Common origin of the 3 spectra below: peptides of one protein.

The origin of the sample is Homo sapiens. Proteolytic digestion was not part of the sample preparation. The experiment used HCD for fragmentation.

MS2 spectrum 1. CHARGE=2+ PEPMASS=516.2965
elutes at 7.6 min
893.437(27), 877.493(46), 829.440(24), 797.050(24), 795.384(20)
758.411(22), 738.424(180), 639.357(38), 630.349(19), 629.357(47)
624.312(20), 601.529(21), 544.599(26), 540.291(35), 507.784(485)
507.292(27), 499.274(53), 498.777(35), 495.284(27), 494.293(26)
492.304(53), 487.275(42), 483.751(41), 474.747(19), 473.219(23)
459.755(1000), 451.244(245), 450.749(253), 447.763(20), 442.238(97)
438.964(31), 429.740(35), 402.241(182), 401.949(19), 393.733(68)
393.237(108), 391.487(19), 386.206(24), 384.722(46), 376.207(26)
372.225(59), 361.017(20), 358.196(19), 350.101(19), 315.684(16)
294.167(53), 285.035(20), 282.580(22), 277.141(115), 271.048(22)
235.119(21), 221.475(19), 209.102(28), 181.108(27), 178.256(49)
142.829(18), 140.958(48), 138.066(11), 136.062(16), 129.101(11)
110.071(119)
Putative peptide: HRVVHRDL
Est. probability: 99%
Also possible: none
Peak labels:
893.437(27) <unknown>, 877.493(46) <y7-NH3>, 829.440(24) <unknown>, 797.050(24) <unknown>, 795.384(20) <unknown>
758.411(22) <unknown>, 738.424(180) <y6>, 639.357(38) <y5>, 630.349(19) <unknown>, 629.357(47) <b5>
624.312(20) <unknown>, 601.529(21) <unknown>, 544.599(26) <unknown>, 540.291(35) <y4>, 507.784(485) <parent-NH3++>
507.292(27) <parent-H2O++>, 499.274(53) <unknown>, 498.777(35) <unknown>, 495.284(27) <unknown>, 494.293(26) <unknown>
492.304(53) <b4>, 487.275(42) <unknown>, 483.751(41) <unknown>, 474.747(19) <unknown>, 473.219(23) <unknown>
459.755(1000) <unknown>, 451.244(245) <unknown>, 450.749(253) <b7++>, 447.763(20) <y7++>, 442.238(97) <b7-NH3++>
438.964(31) <unknown>, 429.740(35) <unknown>, 402.241(182) <unknown>, 401.949(19) <unknown>, 393.733(68) <unknown>
393.237(108) <b3>, 391.487(19) <unknown>, 386.206(24) <y3-NH3>, 384.722(46) <b6-NH3++>, 376.207(26) <b3-NH3>
372.225(59) <unknown>, 361.017(20) <unknown>, 358.196(19) <unknown>, 350.101(19) <unknown>, 315.684(16) <unknown>
294.167(53) <b2>, 285.035(20) <unknown>, 282.580(22) <unknown>, 277.141(115) <b2-NH3>, 271.048(22) <unknown>
235.119(21) <unknown>, 221.475(19) <unknown>, 209.102(28) <unknown>, 181.108(27) <unknown>, 178.256(49) <unknown>
142.829(18) <unknown>, 140.958(48) <unknown>, 138.066(11) <unknown>, 136.062(16) <unknown>, 129.101(11) <unknown>
110.071(119) <H immonium>

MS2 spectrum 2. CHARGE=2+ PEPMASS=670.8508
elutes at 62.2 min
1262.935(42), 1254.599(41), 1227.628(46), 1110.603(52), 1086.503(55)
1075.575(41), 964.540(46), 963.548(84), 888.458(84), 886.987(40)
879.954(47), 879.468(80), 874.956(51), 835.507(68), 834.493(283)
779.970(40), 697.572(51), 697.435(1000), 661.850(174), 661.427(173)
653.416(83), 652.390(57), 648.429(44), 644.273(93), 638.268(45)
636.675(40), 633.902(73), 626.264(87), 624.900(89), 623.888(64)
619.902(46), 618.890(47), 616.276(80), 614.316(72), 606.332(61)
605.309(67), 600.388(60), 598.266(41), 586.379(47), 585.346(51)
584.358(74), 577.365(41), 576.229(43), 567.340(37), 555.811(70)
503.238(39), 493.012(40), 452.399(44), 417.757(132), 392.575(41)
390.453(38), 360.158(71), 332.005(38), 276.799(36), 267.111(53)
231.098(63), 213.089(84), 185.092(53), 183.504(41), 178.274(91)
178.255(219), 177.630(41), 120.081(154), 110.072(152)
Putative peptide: ETFEHPNVVRL
Est. probability: 99%
Also possible: none
Peak labels:
1262.935(42) <unknown>, 1254.599(41) <unknown>, 1227.628(46) <unknown>, 1110.603(52) <y9>, 1086.503(55) <unknown>
1075.575(41) <unknown>, 964.540(46) <unknown>, 963.548(84) <y8>, 888.458(84) <unknown>, 886.987(40) <unknown>
879.954(47) <unknown>, 879.468(80) <unknown>, 874.956(51) <unknown>, 835.507(68) <unknown>, 834.493(283) <y7>
779.970(40) <unknown>, 697.572(51) <unknown>, 697.435(1000) <y6>, 661.850(174) <parent-H2O++>, 661.427(173) <unknown>
653.416(83) <unknown>, 652.390(57) <unknown>, 648.429(44) <unknown>, 644.273(93) <b5>, 638.268(45) <unknown>
636.675(40) <unknown>, 633.902(73) <unknown>, 626.264(87) <b5-H2O>, 624.900(89) <unknown>, 623.888(64) <unknown>
619.902(46) <unknown>, 618.890(47) <unknown>, 616.276(80) <a5>, 614.316(72) <unknown>, 606.332(61) <y10++>
605.309(67) <b10++>, 600.388(60) <y5>, 598.266(41) <unknown>, 586.379(47) <unknown>, 585.346(51) <unknown>
584.358(74) <unknown>, 577.365(41) <unknown>, 576.229(43) <unknown>, 567.340(37) <unknown>, 555.811(70) <y9++>
503.238(39) <unknown>, 493.012(40) <unknown>, 452.399(44) <unknown>, 417.757(132) <y7++>, 392.575(41) <unknown>
390.453(38) <unknown>, 360.158(71) <b3-H2O>, 332.005(38) <unknown>, 276.799(36) <unknown>, 267.111(53) <EH internal>
231.098(63) <b2>, 213.089(84) <b2-H2O>, 185.092(53) <unknown>, 183.504(41) <unknown>, 178.274(91) <unknown>
178.255(219) <unknown>, 177.630(41) <unknown>, 120.081(154) <F immonium>, 110.072(152) <H immonium>

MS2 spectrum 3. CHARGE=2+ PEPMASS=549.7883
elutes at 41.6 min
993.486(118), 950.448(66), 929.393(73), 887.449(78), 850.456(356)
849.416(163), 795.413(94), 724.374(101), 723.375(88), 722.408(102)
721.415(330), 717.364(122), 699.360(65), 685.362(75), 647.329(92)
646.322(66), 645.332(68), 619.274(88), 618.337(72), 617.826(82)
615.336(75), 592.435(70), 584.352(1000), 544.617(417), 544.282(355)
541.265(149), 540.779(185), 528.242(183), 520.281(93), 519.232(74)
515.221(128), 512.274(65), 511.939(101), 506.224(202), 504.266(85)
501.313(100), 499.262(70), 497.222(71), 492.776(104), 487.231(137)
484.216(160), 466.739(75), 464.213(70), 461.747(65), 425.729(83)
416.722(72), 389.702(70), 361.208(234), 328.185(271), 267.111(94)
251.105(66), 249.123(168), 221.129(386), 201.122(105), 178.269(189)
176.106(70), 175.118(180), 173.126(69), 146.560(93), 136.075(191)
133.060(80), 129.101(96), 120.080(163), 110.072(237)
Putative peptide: TFEHPNVVR
Est. probability: 99%
Also possible: none
Peak labels:
993.486(118) <unknown>, 950.448(66) <unknown>, 929.393(73) <unknown>, 887.449(78) <unknown>, 850.456(356) <y7>
849.416(163) <unknown>, 795.413(94) <unknown>, 724.374(101) <unknown>, 723.375(88) <unknown>, 722.408(102) <unknown>
721.415(330) <y6>, 717.364(122) <unknown>, 699.360(65) <unknown>, 685.362(75) <unknown>, 647.329(92) <unknown>
646.322(66) <unknown>, 645.332(68) <unknown>, 619.274(88) <unknown>, 618.337(72) <unknown>, 617.826(82) <unknown>
615.336(75) <unknown>, 592.435(70) <unknown>, 584.352(1000) <y5>, 544.617(417) <unknown>, 544.282(355) <unknown>
541.265(149) <parent-NH3++>, 540.779(185) <parent-H2O++>, 528.242(183) <unknown>, 520.281(93) <unknown>, 519.232(74) <unknown>
515.221(128) <b4>, 512.274(65) <unknown>, 511.939(101) <unknown>, 506.224(202) <unknown>, 504.266(85) <unknown>
501.313(100) <unknown>, 499.262(70) <y8++>, 497.222(71) <b4-H2O>, 492.776(104) <unknown>, 487.231(137) <a4>
484.216(160) <unknown>, 466.739(75) <unknown>, 464.213(70) <unknown>, 461.747(65) <unknown>, 425.729(83) <y7++>
416.722(72) <y7-H2O++>, 389.702(70) <unknown>, 361.208(234) <y6++>, 328.185(271) <unknown>, 267.111(94) <EH internal>
251.105(66) <unknown>, 249.123(168) <b2>, 221.129(386) <a2>, 201.122(105) <unknown>, 178.269(189) <unknown>
176.106(70) <unknown>, 175.118(180) <y1>, 173.126(69) <unknown>, 146.560(93) <unknown>, 136.075(191) <unknown>
133.060(80) <unknown>, 129.101(96) <unknown>, 120.080(163) <F immonium>, 110.072(237) <H immonium>

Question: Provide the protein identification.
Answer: Cyclin-dependent kinase 6 (CDK6, Q00534).

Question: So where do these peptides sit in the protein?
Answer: ETFEHPNVVRL (69-79), TFEHPNVVR (70-78), HRVVHRDL (139-146).

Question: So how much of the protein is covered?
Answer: They cover 6% of the protein, 19 of its 326 residues.